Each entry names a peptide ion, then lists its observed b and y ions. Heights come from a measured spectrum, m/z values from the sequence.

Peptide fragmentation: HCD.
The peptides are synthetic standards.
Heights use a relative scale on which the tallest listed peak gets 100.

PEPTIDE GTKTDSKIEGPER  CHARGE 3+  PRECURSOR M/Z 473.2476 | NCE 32
159.076 8 (b(2)+)
175.119 21 (y(1)+)
201.111 3 (y(3)++)
229.622 1 (y(4)++)
287.171 4 (b(3)+)
304.162 1 (y(2)+)
350.685 9 (y(6)++)
359.690 3 (b(7)++)
388.219 4 (b(4)+)
401.214 12 (y(3)+)
414.732 7 (y(7)++)
416.232 8 (b(8)++)
458.236 100 (y(4)+)
480.753 3 (b(9)++)
503.246 18 (b(5)+)
509.264 1 (b(10)++)
515.762 8 (y(9)++)
557.791 4 (b(11)++)
566.286 37 (y(10)++)
587.278 86 (y(5)+)
590.278 8 (b(6)+)
622.312 3 (b(12)++)
630.333 20 (y(11)++)
700.362 50 (y(6)+)
718.373 15 (b(7)+)
828.457 3 (y(7)+)
915.489 4 (y(8)+)
1030.516 2 (y(9)+)
1131.564 1 (y(10)+)

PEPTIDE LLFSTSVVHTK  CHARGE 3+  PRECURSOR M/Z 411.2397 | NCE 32
147.113 13 (y(1)+)
193.113 2 (y(3)++)
227.175 52 (b(2)+)
242.648 4 (y(4)++)
248.160 46 (y(2)+)
335.698 8 (y(6)++)
374.244 2 (b(3)+)
385.219 100 (y(3)+)
386.222 26 (y(7)++)
429.738 8 (y(8)++)
484.288 70 (y(4)+)
503.272 4 (y(9)++)
583.356 41 (y(5)+)
670.388 90 (y(6)+)
771.436 60 (y(7)+)
858.468 80 (y(8)+)
1005.536 8 (y(9)+)

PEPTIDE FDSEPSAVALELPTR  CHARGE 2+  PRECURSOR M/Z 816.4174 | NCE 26
175.119 1 (y(1)+)
263.103 23 (b(2)+)
350.135 16 (b(3)+)
373.219 23 (y(3)+)
479.177 18 (b(4)+)
486.303 18 (y(4)+)
576.230 1 (b(5)+)
577.332 57 (y(11)++)
615.346 17 (y(5)+)
641.854 2 (y(12)++)
663.262 1 (b(6)+)
728.430 18 (y(6)+)
734.299 5 (b(7)+)
799.467 44 (y(7)+)
833.368 6 (b(8)+)
898.536 23 (y(8)+)
904.405 3 (b(9)+)
969.573 8 (y(9)+)
1017.489 2 (b(10)+)
1056.605 10 (y(10)+)
1146.531 2 (b(11)+)
1153.658 100 (y(11)+)
1259.615 2 (b(12)+)
1282.700 2 (y(12)+)
1369.732 5 (y(13)+)